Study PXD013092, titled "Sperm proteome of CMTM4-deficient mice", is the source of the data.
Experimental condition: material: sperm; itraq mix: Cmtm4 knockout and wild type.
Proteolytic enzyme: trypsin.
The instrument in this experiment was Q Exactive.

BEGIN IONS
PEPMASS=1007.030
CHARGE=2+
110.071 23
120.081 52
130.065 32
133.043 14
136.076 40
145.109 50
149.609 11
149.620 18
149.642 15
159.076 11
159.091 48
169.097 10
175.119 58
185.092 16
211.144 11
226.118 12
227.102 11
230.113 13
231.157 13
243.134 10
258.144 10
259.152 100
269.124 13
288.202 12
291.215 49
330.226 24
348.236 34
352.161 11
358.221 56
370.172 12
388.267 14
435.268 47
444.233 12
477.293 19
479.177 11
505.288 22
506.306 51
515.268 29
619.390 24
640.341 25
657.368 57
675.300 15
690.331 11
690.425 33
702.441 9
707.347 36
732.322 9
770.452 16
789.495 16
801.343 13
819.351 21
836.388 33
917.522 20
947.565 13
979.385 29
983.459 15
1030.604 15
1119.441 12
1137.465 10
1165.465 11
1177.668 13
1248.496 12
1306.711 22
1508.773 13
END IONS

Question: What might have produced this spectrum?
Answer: (+144.10)-NVFSDEFIFLPGNTLR, probability 0.99

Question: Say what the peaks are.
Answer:
- imm F, 120.081
- whole tag, 145.109
- y(1), 175.119
- int(LP), 211.144
- a(1), 231.157
- b(1), 259.152
- int(PGN), 269.124
- y(2), 288.202
- a(2), 330.226
- b(2), 358.221
- int(PGNT), 370.172
- a(3), 477.293
- int(FSDE), 479.177
- b(3), 505.288
- y(6)-NH3, 640.341
- y(6), 657.368
- b(5), 707.347
- y(7), 770.452
- b(6), 836.388
- y(8), 917.522
- b(7), 983.459
- y(9), 1030.604
- y(10), 1177.668
- y(11), 1306.711
- y(13), 1508.773

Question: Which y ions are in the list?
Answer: y1, y2, y6, y7, y8, y9, y10, y11 and y13.

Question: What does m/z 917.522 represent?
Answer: m/z 917.522 corresponds to y(8), i.e. the last 8 residues (FLPGNTLR), charge 1+.

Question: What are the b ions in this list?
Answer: b1, b2, b3, b5, b6 and b7.